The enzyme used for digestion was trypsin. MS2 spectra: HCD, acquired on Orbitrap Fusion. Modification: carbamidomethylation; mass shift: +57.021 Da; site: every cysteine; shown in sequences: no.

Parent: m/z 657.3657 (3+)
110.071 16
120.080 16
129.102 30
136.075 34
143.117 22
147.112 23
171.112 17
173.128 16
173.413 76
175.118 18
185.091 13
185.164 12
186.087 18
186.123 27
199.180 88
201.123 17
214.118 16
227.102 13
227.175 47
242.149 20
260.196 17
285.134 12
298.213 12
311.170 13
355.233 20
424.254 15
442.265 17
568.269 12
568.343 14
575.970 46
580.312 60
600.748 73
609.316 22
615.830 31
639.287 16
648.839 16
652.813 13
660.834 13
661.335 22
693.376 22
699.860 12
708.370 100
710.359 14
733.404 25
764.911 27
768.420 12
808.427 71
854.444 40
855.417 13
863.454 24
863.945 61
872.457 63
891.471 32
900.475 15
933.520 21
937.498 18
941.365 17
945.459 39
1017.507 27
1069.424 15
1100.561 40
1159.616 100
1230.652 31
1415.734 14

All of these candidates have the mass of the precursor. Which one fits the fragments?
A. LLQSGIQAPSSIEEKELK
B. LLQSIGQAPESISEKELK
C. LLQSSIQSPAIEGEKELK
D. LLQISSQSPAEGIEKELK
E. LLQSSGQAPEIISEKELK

B
Matched b and y ions per candidate: 12 for A, 16 for B, 8 for C, 8 for D and 9 for E.

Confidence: 99%
Fragment ions:
y1	147.112
y2	260.196
y6	733.404
y8	933.520
y10	1159.616
y10++	580.312
y11	1230.652
y11++	615.830
y13	1415.734
y13++	708.370
y14++	764.911
y15++	808.427
y16++	872.457
b2	227.175
b3	355.233
b4	442.265
y1-H2O	129.102
y13-NH3++	699.860
y16-H2O++	863.454
y16-NH3++	863.945
b4-H2O	424.254
a2	199.180
internal-IG-CO	143.117
internal-IG	171.112
internal-SI-CO	173.128
internal-GQ	186.087
internal-SI	201.123
internal-PE	227.102
internal-LQ	242.149